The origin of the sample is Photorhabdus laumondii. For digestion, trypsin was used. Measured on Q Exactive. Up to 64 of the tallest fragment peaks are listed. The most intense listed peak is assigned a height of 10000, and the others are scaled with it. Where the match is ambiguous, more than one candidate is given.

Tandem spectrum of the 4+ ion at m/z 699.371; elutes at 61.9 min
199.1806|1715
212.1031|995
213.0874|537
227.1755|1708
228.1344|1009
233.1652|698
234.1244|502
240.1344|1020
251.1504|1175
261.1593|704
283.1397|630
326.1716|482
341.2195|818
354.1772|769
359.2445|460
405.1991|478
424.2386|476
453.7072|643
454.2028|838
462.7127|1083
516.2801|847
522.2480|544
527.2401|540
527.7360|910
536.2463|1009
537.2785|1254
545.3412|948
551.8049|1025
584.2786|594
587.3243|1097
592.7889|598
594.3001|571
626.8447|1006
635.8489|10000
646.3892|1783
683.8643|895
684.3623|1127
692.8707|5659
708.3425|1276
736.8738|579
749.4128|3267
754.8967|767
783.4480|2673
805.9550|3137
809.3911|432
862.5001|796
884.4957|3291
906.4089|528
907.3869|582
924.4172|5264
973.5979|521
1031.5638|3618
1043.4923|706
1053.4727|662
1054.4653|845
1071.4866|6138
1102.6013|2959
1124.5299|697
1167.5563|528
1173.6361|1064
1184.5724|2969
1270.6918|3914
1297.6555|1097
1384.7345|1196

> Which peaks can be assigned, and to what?
- 359.24: y3+ +ALR
- 545.34: y5+ +SV
- 646.39: y6+ +T
- 783.45: y7+ +H
- 884.50: y8+ +T
- 1031.56: y9+ +F
- 1102.60: y10+ +A
- 551.80: y10++
- 1173.64: y11+ +A
- 587.32: y11++
- 1270.69: y12+ +P
- 635.85: y12++
- 424.24: y12+++
- 1384.73: y13+ +N
- 692.87: y13++
- 749.41: y14++ +I
- 805.96: y15++ +L
- 862.50: y16++ +I
- 251.15: b2+ +IH
- 537.28: b5+ +SAQ
- 594.30: b6+ +G
- 708.34: b7+ +N
- 809.39: b8+ +T
- 405.20: b8++
- 924.42: b9+ +D
- 462.71: b9++
- 1071.49: b10+ +F
- 536.25: b10++
- 1184.57: b11+ +I
- 592.79: b11++
- 1297.66: b12+ +L
- 626.84: y12-H2O++
- 683.86: y13-H2O++
- 684.36: y13-NH3++
- 906.41: b9-H2O+
- 907.39: b9-NH3+
- 453.71: b9-H2O++
- 454.20: b9-NH3++
- 1053.47: b10-H2O+
- 1054.47: b10-NH3+
- 527.24: b10-H2O++
- 527.74: b10-NH3++
- 584.28: b11-NH3++
- 1043.49: a10+
- 199.18: internal-IL-CO
- 212.10: internal-NP
- 227.18: internal-IL
- 228.13: internal-IN
- 233.17: internal-FI-CO
- 240.13: internal-PAA
- 261.16: internal-FI
- 283.14: internal-NPA
- 341.22: internal-LIN
- 354.18: internal-NPAA

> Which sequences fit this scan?
IHSAQGNTDFILINPAAFTHTSVALR, high